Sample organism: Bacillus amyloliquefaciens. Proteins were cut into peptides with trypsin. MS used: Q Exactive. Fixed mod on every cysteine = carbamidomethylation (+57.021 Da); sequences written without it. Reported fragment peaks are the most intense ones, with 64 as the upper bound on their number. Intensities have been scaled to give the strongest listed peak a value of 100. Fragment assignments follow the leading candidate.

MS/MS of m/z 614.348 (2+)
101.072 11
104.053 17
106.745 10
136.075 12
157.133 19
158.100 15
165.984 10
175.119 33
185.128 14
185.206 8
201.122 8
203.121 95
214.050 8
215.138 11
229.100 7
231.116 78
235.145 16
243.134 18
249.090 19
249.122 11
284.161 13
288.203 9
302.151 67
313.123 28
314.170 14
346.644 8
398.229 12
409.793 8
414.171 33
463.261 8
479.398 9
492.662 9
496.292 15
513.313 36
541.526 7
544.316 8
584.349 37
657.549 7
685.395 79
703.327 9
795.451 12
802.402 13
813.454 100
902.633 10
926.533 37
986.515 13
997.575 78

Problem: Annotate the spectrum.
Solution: imm. Q at 101.072 | imm. M at 104.053 | AL-CO internal at 157.133 | y1 at 175.119 | AL internal at 185.128 | a2 at 203.121 | b2 at 231.116 | y5-NH3^2 at 284.161 | y2 at 288.203 | b3 at 302.151 | y7-H2O^2 at 398.229 | y4-NH3 at 496.292 | y4 at 513.313 | y5 at 584.349 | y6 at 685.395 | y7-H2O at 795.451 | y7 at 813.454 | y8 at 926.533 | y9 at 997.575

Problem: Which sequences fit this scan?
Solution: MVALQTAPQIR, high, 99%

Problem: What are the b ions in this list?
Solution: b2 and b3.

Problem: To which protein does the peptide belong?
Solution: Toxic anion resistance protein (PV946_16575, A0A9Q3LHE8), residues 223 to 233; the same sequence is also encoded elsewhere (other genes: 1).

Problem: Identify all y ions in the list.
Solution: y1, y2, y4, y5, y6, y7, y8 and y9.

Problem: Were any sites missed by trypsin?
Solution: The peptide contains none.